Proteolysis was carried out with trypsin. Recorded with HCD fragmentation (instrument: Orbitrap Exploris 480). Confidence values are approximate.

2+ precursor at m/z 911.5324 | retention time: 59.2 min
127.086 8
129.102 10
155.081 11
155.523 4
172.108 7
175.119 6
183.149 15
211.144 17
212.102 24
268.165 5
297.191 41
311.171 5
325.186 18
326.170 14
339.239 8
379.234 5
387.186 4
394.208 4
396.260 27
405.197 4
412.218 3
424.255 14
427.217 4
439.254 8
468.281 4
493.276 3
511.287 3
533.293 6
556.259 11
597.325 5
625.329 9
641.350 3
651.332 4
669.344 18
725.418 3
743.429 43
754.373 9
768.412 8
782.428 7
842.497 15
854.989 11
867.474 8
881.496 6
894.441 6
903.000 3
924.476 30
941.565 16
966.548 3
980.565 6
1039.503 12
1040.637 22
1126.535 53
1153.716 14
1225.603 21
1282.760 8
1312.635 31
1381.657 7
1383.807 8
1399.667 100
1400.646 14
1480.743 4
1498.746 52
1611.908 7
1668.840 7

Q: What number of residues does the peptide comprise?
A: Number of residues: 16.

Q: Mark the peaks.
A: 405.197 = y3; 533.293 = y4; 743.429 = y6; 842.497 = y7; 941.565 = y8; 1040.637 = y9; 1153.716 = y10; 1282.760 = y11; 1383.807 = y12; 1611.908 = y14; 854.989 = y15^2+; 211.144 = b2; 439.254 = b4; 669.344 = b6; 782.428 = b7; 881.496 = b8; 980.565 = b9; 129.102 = y1-18; 387.186 = y3-18; 725.418 = y6-18; 651.332 = b6-18; 183.149 = a2; 641.350 = a6; 326.170 = int(PLD); 339.239 = int(PLK); 427.217 = int(PLDT); 468.281 = int(PLKE); 556.259 = int(PLDTE); 597.325 = int(PLKEE)

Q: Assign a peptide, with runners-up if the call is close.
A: LPLDTEIVVVPLKEEK (near certain, 98%)